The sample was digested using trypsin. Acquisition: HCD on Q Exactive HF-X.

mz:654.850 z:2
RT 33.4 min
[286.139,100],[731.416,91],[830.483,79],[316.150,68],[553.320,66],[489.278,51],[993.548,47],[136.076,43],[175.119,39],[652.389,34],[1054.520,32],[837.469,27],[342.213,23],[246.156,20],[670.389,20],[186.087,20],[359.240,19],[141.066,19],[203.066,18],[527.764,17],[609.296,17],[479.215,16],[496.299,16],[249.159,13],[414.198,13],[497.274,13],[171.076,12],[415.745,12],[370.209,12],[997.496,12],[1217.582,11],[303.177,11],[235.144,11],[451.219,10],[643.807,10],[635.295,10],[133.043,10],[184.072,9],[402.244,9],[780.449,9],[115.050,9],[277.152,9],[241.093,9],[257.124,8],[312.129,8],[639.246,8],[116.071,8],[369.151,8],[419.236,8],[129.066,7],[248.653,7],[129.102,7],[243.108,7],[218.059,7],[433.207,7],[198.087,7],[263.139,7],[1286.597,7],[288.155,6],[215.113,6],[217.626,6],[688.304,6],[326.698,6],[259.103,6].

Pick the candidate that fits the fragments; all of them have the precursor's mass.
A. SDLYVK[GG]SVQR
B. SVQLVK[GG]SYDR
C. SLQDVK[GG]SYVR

Option A.

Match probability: 99%
Labelled peaks:
m/z 175.119: y1
m/z 303.177: y2
m/z 402.244: y3
m/z 489.278: y4
m/z 731.416: y5
m/z 830.483: y6
m/z 415.745: y6^2
m/z 993.548: y7
m/z 497.274: y7^2
m/z 203.066: b2
m/z 316.150: b3
m/z 479.215: b4
m/z 288.155: a3
m/z 451.219: a4
m/z 235.144: int. YV-CO
m/z 249.159: int. LY-CO
m/z 263.139: int. YV
m/z 277.152: int. LY
m/z 342.213: int. VK[GG]
m/z 136.076: imm Y